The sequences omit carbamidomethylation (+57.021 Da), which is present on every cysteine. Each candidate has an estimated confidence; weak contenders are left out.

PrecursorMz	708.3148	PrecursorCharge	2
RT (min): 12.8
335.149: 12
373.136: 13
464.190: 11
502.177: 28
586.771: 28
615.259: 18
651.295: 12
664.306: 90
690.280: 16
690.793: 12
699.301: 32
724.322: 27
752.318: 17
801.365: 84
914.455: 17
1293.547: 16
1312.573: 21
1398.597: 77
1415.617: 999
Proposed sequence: NEEELHSLECR
Estimated confidence: near certain, 99%
Formula: C56H90N18O23S | Share of listed intensity explained: 91% | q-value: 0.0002 | Source protein: Dihydroxy-acid dehydratase (ilvD, B2UR52) | Species: Akkermansia muciniphila | Specificity: one end was not made by the enzyme | Order not fixed by the main ion series: S7-L8, C10-R11
Labelled peaks: 335.149 [y2], 464.190 [y3], 664.306 [y5], 801.365 [y6], 914.455 [y7], 586.771 [y9(2+)], 651.295 [y10(2+)], 373.136 [b3], 502.177 [b4], 615.259 [b5], 752.318 [b6], 724.322 [a6], 699.301 [prec-H2O(2+)], 1415.617 [prec]

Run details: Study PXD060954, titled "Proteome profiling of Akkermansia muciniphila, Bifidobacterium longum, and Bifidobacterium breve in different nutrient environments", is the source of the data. The sample under study is from Akkermansia muciniphila ATCC BAA-835. Conditions of this sample: strain: ATCC BAA-835; treatment: monoculture; medium: BHI base medium; material: cell pellet; time: 24 h. Proteolytic enzyme: trypsin. Instrument of acquisition: timsTOF Pro.